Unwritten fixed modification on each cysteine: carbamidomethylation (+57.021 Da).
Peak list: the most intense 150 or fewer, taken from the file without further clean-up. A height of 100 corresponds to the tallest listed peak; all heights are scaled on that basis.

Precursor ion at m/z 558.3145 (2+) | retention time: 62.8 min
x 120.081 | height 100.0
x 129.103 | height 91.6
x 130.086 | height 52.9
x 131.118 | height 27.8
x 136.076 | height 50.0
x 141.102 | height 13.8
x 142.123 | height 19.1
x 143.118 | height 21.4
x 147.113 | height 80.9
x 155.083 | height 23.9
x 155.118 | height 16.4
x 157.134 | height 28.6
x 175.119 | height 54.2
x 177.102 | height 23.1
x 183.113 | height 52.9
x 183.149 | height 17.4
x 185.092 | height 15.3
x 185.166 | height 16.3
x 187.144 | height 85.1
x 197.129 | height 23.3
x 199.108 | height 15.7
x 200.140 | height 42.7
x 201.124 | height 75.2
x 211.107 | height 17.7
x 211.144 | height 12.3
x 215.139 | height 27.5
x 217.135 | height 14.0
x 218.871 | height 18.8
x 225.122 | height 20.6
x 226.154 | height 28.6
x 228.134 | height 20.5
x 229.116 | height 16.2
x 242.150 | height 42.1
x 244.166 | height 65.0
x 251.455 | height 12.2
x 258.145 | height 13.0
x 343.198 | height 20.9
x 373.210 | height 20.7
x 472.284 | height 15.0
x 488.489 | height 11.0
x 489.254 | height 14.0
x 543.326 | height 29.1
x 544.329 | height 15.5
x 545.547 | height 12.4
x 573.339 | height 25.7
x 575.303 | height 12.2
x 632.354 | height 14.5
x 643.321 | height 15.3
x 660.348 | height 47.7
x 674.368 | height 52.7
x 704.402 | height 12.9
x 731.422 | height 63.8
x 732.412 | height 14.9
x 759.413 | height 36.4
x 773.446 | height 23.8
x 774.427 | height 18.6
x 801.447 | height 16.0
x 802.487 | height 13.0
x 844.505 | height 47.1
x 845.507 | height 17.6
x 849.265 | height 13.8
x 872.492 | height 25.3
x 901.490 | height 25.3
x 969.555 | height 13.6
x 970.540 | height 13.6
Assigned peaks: 175.119: y1 +R | 543.326: y5 | 674.368: y6 +M | 901.490: y8 +QV | 215.139: b2 +TL | 343.198: b3 +Q | 197.129: b2-H2O | 187.144: a2 | 544.329: y5 isotope
Likeliest peptide: TLQVMGTPIR [confident, 98%]
Modifications: none
Chemical formula: C48H86N14O14S
Precursor mass error: -2.2 ppm
Source protein: GTPase Der (der, B4EZS9)
Measured neutral mass: 1114.614 Da

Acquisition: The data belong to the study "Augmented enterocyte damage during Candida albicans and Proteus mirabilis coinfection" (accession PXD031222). Species listed for the study: Candida albicans and Proteus mirabilis HI4320. Sample conditions: strain: HI4320; medium: KBM cell culture medium; treatment: none (unconditioned medium); time: 5 h. Protease for the digest: trypsin. Mass spectrometer: Q Exactive HF.